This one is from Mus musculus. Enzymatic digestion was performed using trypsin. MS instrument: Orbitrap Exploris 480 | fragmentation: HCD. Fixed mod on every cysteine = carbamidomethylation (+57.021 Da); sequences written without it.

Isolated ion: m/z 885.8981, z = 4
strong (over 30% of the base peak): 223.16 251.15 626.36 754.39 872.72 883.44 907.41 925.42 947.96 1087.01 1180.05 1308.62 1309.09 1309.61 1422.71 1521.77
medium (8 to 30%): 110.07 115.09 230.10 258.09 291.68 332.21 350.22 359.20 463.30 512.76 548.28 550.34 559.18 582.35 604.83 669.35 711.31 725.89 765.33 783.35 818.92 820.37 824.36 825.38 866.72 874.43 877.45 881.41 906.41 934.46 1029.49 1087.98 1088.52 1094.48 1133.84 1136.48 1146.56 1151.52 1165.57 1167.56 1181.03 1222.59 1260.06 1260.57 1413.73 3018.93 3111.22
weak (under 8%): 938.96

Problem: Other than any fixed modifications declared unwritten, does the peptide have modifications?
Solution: No, none.

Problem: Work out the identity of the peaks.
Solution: 582.35 -> y5; 291.68 -> y5²⁺; 512.76 -> y9²⁺; 548.28 -> y10²⁺; 604.83 -> y11²⁺; 669.35 -> y12²⁺; 725.89 -> y13²⁺; 754.39 -> y14²⁺; 818.92 -> y15²⁺; 883.44 -> y16²⁺; 947.96 -> y17²⁺; 1029.49 -> y18²⁺; 1087.01 -> y19²⁺; 1151.52 -> y20²⁺; 1180.05 -> y21²⁺; 1260.06 -> y22²⁺; 872.72 -> y23³⁺; 906.41 -> y24³⁺; 824.36 -> b8; 925.42 -> b9; 874.43 -> y16-H2O²⁺; 938.96 -> y17-H2O²⁺; 907.41 -> b9-H2O; 115.09 -> a2; 881.41 -> p-H2O⁴⁺; 230.10 -> int. PC-CO; 258.09 -> int. PC; 559.18 -> int. PCGED; 110.07 -> imm H; 1260.57 -> y22²⁺+i

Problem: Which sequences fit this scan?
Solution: AAPSHCSLTPCGEDYEEEGLELAPETDGRPPR [0.99]
Likely also present: HIVLSGGSTMYPGLPSR, charge 2, m/z 886.46; its peaks: 251.15 -> b2; 350.22 -> b3; 359.20 -> y3; 463.30 -> b4; 550.34 -> b5; 626.36 -> y6; 1146.56 -> b11; 1165.57 -> y11; 1222.59 -> y12; 1413.73 -> b14; 1422.71 -> y14; 1521.77 -> y15